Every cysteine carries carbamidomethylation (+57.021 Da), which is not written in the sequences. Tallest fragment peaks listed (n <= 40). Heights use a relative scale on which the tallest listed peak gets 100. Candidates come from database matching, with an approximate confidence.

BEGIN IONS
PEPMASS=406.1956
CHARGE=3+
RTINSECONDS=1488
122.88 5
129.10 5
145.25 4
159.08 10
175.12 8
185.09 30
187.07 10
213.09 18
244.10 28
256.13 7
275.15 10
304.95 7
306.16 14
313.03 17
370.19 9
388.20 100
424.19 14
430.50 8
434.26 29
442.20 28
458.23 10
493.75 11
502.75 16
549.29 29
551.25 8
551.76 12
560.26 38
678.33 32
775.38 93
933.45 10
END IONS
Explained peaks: 175.12: y(1); 306.16: y(2); 434.26: y(3); 549.29: y(4); 275.15: y(4)^2+; 678.33: y(5); 775.38: y(6); 388.20: y(6)^2+; 933.45: y(8); 502.75: y(9)^2+; 560.26: y(10)^2+; 213.09: b(2); 442.20: b(5); 458.23: y(8)-H2O^2+; 493.75: y(9)-H2O^2+; 551.25: y(10)-H2O^2+; 424.19: b(5)-H2O; 185.09: a(2); 256.13: a(3); 159.08: int. GT; 187.07: int. DA; 244.10: int. DAG
Match: PDAGTPEDKMR (prob. 99%)
Formula: C49H81N15O19S | Theoretical neutral mass: 1215.5554 Da | Intensity explained: 89% | Cleavages seen: 9 of 10 | Protein: Sec1 family domain-containing protein 1 (SCFD1, Q8WVM8) | Location: 445-455 | Organism: Homo sapiens | Measured neutral mass: 1215.565 Da | Order not fixed by the main ion series: G4-T5

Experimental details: The specimen is from Homo sapiens. Fragmented using HCD.